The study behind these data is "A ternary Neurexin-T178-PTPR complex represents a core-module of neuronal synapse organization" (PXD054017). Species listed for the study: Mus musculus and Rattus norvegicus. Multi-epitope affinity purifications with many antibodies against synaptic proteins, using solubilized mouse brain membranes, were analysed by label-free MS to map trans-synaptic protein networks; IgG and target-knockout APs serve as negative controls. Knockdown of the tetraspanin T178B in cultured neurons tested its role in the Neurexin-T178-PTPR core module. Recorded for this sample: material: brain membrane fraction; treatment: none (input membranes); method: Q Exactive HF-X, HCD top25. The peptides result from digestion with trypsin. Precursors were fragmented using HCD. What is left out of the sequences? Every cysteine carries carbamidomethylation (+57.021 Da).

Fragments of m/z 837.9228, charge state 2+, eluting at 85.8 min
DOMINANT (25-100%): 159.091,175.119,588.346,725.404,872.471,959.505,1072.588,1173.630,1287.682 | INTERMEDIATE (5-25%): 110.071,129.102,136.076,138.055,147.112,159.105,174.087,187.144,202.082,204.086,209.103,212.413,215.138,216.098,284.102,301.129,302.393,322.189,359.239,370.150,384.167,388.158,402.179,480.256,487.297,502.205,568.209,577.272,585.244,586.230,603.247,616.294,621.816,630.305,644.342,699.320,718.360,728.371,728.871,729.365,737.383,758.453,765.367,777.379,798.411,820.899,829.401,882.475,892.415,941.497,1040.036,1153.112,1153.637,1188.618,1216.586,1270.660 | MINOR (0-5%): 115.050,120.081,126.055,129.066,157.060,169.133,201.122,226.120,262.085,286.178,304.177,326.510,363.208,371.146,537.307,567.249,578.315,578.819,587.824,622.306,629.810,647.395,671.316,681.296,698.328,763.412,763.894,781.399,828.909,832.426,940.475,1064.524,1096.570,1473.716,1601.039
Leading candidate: NSWNTISFHTGAALR (prob. 99%)
Modifications: none
Elemental formula: C74H111N23O22
Error: +2.2 ppm
Share of listed intensity explained: 68%
Cleavages seen: 11 of 14
Protein match: Contactin-associated protein 1 (Cntnap1, O54991)
Protein positions: 784-798
Order not fixed by the main ion series: N1-S2, G11-A12, A13-L14
Fragment ions: 110.071 is Imm-H, 120.081 is Imm-F, 129.066 is internal GA, 159.091 is Imm-W, 174.087 is a2, 175.119 is y1, 187.144 is internal TI-CO, 201.122 is internal IS, 202.082 is b2, 215.138 is internal TI, 216.098 is internal NT, 301.129 is internal WN, 359.239 is y3, 363.208 is y7++, 370.150 is b3-H2O, 384.167 is internal WNT-H2O, 388.158 is b3, 402.179 is internal WNT, 480.256 is y9++, 487.297 is y5, 502.205 is b4, 578.315 is y11-H2O++, 578.819 is y11-H2O++ isotope, 585.244 is b5-H2O, 586.230 is b5-NH3, 588.346 is y6, 603.247 is b5, 644.342 is y12++, 698.328 is b6-H2O, 725.404 is y7, 728.371 is y13-H2O++, 728.871 is y13-NH3++, 729.365 is y13-NH3++ isotope, 737.383 is y13++, 828.909 is parent-H2O++, 829.401 is parent-NH3++, 872.471 is y8, 941.497 is y9-H2O, 959.505 is y9, 1072.588 is y10, 1173.630 is y11, 1270.660 is y12-NH3, 1287.682 is y12